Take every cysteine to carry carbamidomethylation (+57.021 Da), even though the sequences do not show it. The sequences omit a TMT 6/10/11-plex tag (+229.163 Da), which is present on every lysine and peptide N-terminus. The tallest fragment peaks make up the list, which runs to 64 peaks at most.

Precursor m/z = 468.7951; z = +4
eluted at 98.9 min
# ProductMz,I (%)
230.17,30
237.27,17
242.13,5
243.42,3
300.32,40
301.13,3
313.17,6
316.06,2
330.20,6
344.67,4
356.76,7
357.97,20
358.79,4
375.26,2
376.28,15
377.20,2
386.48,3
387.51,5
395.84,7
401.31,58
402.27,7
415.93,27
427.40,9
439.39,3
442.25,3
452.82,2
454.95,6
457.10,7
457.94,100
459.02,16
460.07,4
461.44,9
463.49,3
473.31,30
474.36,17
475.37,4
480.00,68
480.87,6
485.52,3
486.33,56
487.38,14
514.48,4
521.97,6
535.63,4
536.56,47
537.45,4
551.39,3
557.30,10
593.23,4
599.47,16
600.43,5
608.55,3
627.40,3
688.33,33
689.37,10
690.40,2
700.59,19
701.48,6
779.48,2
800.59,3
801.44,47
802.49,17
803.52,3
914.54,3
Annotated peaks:
376.28 y1 +K
473.31 y2 +P
237.27 y2(2+)
415.93 y3(2+) +K
480.00 y4(2+) +Q
536.56 y5(2+) +I
357.97 y5(3+)
557.30 b3 +TPE
688.33 b4 +M
801.44 b5 +I
401.31 b5(2+)
914.54 b6 +I
457.94 b6(2+)
700.59 b8(2+) +QK
377.20 y1 13C
689.37 b4 13C
802.49 b5 13C
Peptide candidates:
- TPEMIIQKPK: very strong
Monoisotopic mass: 1871.1523 Da
Bond coverage: 7 of 9
From protein: Neuroblast differentiation-associated protein AHNAK (AHNAK, Q09666)
Position in protein: 490-499
Organism: Homo sapiens
Measured neutral mass: 1871.151 Da
Order not shown by the fragments: T1-E3

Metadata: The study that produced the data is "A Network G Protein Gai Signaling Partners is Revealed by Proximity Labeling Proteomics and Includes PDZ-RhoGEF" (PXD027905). Material from Homo sapiens was analysed. The sample was digested using trypsin. The instrument was Orbitrap Fusion, and the fragmentation method was CID. Fragment m/z values are accurate only to about 0.5.